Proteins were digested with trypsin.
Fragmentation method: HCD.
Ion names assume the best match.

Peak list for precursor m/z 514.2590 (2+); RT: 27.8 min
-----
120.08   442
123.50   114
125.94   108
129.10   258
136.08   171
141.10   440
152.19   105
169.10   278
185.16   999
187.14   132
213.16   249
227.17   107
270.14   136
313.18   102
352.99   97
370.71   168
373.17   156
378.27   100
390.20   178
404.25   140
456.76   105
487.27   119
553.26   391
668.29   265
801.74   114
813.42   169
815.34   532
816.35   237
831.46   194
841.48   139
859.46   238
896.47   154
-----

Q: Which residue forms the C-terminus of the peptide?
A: Lysine, K.

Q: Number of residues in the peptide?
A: It has 8 residues.

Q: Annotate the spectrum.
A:
390.20 → y3
553.26 → y4
668.29 → y5
213.16 → b2
129.10 → y1-18
373.17 → y3-17
185.16 → a2
120.08 → imm F
136.08 → imm Y

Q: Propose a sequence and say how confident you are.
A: VLFDYNEK
Estimated confidence: 0.98
Alternative assignments: n/a

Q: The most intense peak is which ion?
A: m/z 185.16: a2, the first 2 residues (VL), charge 1+, minus CO.

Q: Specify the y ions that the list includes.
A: y3, y4 and y5.

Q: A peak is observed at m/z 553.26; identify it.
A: Ion y4 is the peak at m/z 553.26: the last 4 residues (YNEK), charge 1+.

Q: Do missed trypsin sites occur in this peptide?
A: No missed sites.